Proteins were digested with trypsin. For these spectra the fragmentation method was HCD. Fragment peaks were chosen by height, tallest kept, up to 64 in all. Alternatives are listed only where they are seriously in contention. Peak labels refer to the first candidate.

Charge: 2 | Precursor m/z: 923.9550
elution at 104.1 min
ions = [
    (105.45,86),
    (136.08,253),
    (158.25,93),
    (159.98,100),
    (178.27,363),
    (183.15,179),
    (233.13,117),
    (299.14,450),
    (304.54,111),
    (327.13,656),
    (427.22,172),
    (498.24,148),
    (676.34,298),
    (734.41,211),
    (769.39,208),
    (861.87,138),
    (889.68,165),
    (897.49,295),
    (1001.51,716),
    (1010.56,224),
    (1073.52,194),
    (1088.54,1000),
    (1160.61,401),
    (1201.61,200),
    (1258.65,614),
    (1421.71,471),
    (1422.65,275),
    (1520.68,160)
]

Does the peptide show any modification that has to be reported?
No, none.

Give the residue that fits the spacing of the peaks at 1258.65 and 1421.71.
They sit 163.06 apart, and that matches tyrosine (Y) (residue mass 163.06).

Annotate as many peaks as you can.
| m/z | ion |
|---|---|
| 676.34 | y5 |
| 1001.51 | y8 +PLD |
| 1088.54 | y9 +S |
| 1201.61 | y10 +I |
| 1258.65 | y11 +G |
| 1421.71 | y12 +Y |
| 327.13 | b2 +YY |
| 299.14 | a2 |
| 136.08 | imm(Y) |

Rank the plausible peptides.
YYVYGISPLDFEQPR
Probability correct: 99%

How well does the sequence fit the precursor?
The expected m/z is 923.9542, making the error +0.9 ppm.

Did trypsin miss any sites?
No, none.